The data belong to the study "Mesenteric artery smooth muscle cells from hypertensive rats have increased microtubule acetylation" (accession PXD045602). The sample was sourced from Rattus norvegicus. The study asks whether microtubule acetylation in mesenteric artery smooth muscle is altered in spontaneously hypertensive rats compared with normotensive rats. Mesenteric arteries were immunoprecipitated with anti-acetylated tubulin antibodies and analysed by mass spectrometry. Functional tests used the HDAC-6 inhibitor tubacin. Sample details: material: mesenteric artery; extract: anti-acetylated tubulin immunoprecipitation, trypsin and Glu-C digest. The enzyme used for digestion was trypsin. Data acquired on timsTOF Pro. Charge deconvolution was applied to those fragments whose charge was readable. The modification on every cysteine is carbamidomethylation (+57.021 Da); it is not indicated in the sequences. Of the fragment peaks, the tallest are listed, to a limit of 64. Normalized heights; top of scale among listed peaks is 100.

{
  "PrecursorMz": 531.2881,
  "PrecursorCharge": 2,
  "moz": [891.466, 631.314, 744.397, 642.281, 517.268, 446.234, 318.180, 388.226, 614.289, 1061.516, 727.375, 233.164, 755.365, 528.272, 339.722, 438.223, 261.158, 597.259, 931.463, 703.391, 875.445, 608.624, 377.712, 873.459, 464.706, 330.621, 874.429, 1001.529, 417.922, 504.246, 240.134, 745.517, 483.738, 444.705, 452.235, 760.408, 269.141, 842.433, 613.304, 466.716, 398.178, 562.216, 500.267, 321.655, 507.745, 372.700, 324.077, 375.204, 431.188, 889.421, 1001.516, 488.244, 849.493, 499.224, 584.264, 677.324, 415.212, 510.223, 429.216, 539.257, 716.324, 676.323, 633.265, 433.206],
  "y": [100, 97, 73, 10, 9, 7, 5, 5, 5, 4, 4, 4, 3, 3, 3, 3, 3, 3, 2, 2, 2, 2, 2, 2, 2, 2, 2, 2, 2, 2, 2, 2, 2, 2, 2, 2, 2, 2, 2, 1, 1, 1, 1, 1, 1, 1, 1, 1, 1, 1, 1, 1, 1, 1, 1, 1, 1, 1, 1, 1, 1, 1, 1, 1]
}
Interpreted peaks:
- y7, 891.466
- y5, 631.314
- y6, 744.397
- y4, 517.268
- y7^2, 446.234
- b3, 318.180
- y3, 388.226
- y5-NH3, 614.289
- y6-NH3, 727.375
- int FI-CO, 233.164
- b5-NH3, 528.272
- int FI, 261.158
- y7-H2O, 873.459
- y7-NH3, 874.429
- int FINE, 504.246
- y5-H2O, 613.304
- y6^2, 372.700
- int FIN, 375.204
ID: AVFINENVR
Match confidence: 0.99
Lower-ranked matches: n/a
Mods: none
Chemical formula: C47H76N14O14
Calculated monoisotopic mass: 1060.5665 Da
Intensity explained: 79%
Bonds covered: 5 of 8
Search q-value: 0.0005
Protein match: Glutamyl endopeptidase (sspA, P0C1U8)
Measured neutral mass: 1060.562 Da